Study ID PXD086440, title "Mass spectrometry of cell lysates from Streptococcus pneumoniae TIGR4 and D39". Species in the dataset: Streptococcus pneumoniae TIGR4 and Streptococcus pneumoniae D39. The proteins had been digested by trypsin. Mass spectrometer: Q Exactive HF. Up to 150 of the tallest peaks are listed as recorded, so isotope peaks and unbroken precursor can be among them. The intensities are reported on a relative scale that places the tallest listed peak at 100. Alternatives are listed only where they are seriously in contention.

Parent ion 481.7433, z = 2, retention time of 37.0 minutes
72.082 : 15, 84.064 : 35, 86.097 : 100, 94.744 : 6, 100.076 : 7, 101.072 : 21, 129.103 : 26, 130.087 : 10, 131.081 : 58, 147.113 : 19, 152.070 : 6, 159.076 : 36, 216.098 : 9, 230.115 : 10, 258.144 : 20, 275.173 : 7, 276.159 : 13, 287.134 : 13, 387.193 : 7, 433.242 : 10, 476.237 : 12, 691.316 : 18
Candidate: SAISQAEEK
Match probability: 99%
Modified residues: none
Molecular formula: C39H67N11O17
Calculated monoisotopic mass: 961.4716 Da
Precursor error: +0.4 ppm
Matched intensity: 79%
Bonds covered: 5 of 8
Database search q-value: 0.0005
Protein: Cell division protein FtsA (ftsA, A0A0H2ZPT5)
Protein positions: 59-67
Species: Streptococcus pneumoniae
Order not fixed by the main ion series: S1-A2, S4-Q5, A6-E7
What each peak is:
86.097 → immonium L/I
101.072 → immonium Q
129.103 → y1-H2O+
130.087 → y1-NH3+
131.081 → a2+
147.113 → y1+
159.076 → b2+
216.098 → internal SQ
258.144 → y2-H2O+
276.159 → y2+
287.134 → internal SQA
387.193 → y3-H2O+
476.237 → y4+
691.316 → y6+